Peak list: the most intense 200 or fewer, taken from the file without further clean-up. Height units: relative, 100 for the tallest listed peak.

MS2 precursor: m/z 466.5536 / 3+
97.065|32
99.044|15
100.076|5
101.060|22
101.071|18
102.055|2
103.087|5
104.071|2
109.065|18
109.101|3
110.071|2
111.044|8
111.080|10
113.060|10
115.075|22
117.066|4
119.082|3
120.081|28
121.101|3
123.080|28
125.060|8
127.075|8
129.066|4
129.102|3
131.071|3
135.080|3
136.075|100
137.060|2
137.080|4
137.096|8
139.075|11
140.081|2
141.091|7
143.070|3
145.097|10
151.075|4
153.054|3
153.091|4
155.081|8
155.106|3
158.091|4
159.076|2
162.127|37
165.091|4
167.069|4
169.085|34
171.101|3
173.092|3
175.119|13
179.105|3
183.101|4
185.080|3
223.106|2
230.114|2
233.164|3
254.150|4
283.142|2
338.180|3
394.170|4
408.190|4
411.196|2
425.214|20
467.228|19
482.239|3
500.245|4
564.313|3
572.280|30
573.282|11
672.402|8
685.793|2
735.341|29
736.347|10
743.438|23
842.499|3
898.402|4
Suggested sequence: ATGAQAYYFSYR
Estimated confidence: 0.99
Next best: none found
Modifications: none; Calculated mass: 1396.6412 Da; Mass error: -1.6 ppm; Bond coverage: 8 of 11; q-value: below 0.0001; Stretches of unproven order: A1-T2, A4-A6
Peaks accounted for: 175.12 is y1+; 338.18 is y2+; 425.21 is y3+; 572.28 is y4+; 735.34 is y5+; 898.40 is y6+; 173.09 is b2+; 230.11 is b3+; 500.25 is b6+; 158.09 is y1-NH3+; 408.19 is y3-NH3+; 155.08 is b2-H2O+; 283.14 is b4-H2O+; 411.20 is b5-H2O+; 482.24 is b6-H2O+; 145.10 is a2+; 101.07 is Q immonium; 120.08 is F immonium; 136.08 is Y immonium; 137.08 is Y immonium 13C; 573.28 is y4+ 13C; 736.35 is y5+ 13C

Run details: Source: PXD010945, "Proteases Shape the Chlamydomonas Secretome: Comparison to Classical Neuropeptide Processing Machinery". Sample species: Chlamydomonas reinhardtii. Experimental condition: material: soluble secretome of mating gametes; extract: SDS-PAGE gel slice, tryptic digest. The proteins underwent trypsin digestion. Acquisition instrument: Orbitrap Fusion.